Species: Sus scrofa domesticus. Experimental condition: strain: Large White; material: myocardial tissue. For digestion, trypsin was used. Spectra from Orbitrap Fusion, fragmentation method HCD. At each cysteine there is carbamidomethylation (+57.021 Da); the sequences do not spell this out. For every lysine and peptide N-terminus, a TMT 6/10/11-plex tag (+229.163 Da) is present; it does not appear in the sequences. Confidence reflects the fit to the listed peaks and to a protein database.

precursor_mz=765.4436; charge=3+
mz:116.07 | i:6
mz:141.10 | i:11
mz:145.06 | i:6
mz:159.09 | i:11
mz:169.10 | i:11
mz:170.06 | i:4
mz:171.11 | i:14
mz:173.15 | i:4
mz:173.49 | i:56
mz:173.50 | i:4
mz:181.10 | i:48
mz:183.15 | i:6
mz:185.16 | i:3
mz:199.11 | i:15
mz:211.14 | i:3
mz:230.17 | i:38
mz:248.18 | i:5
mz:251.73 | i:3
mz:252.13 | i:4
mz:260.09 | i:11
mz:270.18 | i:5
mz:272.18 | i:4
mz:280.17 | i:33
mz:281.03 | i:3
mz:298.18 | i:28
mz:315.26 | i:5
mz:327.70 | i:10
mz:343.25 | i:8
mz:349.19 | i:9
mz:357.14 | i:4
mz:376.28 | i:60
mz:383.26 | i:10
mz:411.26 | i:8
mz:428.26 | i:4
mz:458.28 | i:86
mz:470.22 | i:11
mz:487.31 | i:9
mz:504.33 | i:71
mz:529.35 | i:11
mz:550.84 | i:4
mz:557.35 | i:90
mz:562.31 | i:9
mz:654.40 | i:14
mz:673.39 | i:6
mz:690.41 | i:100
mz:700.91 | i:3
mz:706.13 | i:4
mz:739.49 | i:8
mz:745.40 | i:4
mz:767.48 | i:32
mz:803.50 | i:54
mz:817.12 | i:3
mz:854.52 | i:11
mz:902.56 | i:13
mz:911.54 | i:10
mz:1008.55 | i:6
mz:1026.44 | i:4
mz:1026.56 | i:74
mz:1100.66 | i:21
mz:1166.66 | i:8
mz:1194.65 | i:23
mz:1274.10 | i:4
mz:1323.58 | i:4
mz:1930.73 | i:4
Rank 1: LDVPISGDPAPTVIWQK 99%
Modifications: only the fixed ones
Theoretical neutral mass: 2293.3088 Da
Precursor mass error: +0.1 ppm
Explained intensity: 85%
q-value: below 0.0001
Observed mass: 2293.309 Da
Order not fixed by the main ion series: P9-A10, P11-T12
Peak identities: 141.10 = internal PA-CO; 145.06 = internal SG; 159.09 = imm. W; 169.10 = internal PA; 171.11 = internal PT-CO; 181.10 = internal PT-H2O; 183.15 = internal PI-CO; 199.11 = internal PT; 211.14 = internal PI; 230.17 = cleaved tag; 260.09 = internal SGD; 280.17 = internal PIS-H2O; 298.18 = internal PIS; 315.26 = a1; 343.25 = b1; 357.14 = internal SGDP; 376.28 = y1; 411.26 = internal PTVI; 458.28 = b2; 470.22 = internal PISGD; 487.31 = y2-NH3; 504.33 = y2; 529.35 = a3; 550.84 = y7++; 557.35 = b3; 654.40 = b4; 673.39 = y3-NH3; 690.41 = y3; 739.49 = a5; 767.48 = b5; 803.50 = y4; 854.52 = b6; 902.56 = y5; 911.54 = b7; 1008.55 = b8-H2O; 1026.56 = b8; 1100.66 = y7; 1166.66 = a10; 1194.65 = b10